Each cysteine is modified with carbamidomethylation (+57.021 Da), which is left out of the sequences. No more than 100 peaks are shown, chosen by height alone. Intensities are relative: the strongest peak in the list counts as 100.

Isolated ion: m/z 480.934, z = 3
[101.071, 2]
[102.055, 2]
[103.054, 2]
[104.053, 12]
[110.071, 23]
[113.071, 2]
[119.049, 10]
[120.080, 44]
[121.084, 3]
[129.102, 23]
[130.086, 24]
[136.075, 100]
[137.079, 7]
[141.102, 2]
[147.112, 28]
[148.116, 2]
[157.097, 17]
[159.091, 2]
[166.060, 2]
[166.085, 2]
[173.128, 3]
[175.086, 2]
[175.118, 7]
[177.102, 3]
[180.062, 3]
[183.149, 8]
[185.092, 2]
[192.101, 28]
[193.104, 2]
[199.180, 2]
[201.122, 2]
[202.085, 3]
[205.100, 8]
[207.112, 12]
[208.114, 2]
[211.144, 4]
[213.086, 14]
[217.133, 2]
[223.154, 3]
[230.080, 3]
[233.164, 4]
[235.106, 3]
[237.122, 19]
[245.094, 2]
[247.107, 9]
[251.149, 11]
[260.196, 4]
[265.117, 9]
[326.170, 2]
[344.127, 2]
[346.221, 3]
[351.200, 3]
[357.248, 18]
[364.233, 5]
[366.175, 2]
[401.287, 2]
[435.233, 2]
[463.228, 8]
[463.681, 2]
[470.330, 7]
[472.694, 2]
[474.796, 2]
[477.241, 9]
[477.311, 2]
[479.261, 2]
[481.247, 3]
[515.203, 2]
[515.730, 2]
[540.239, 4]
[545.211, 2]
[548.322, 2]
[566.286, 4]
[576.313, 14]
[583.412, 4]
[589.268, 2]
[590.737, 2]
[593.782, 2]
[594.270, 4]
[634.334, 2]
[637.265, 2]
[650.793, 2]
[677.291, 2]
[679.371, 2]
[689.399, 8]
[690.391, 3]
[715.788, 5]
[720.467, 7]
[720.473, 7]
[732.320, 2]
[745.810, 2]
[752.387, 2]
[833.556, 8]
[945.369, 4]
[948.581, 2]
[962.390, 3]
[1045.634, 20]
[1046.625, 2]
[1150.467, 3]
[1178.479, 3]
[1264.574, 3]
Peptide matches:
* YTMPDIHILPIK (50%)
* YTMPDIHILPLK (50%)
The sequence fits with Ile and with Leu.
Measured neutral mass: 1439.780 Da
Annotation, assuming the first:
m/z 104.05: imm. M
m/z 110.07: imm. H
m/z 129.10: y1-H2O
m/z 130.09: y1-NH3
m/z 136.08: imm. Y
m/z 137.08: imm. Y 13C
m/z 147.11: y1
m/z 148.12: y1 13C
m/z 183.15: internal LP-CO
m/z 185.09: internal PD-CO
m/z 211.14: internal LP
m/z 213.09: internal PD
m/z 223.15: internal IH-CO
m/z 237.12: a2
m/z 247.11: b2-H2O
m/z 251.15: internal IH
m/z 260.20: y2
m/z 265.12: b2
m/z 326.17: internal PDI
m/z 344.13: internal MPD
m/z 357.25: y3
m/z 364.23: internal IHI
m/z 366.18: internal DIH
m/z 463.23: internal PDIH
m/z 470.33: y4
m/z 474.80: y8^2
m/z 479.26: internal DIHI
m/z 576.31: internal PDIHI
m/z 583.41: y5
m/z 689.40: internal PDIHIL
m/z 720.47: y6
m/z 833.56: y7
m/z 948.58: y8
m/z 1045.63: y9

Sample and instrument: Peptides were generated by digestion with trypsin. The peptides were measured on Q Exactive. These are deconvoluted peaks, so an ion of higher charge, the precursor included, can appear at its 1+ m/z.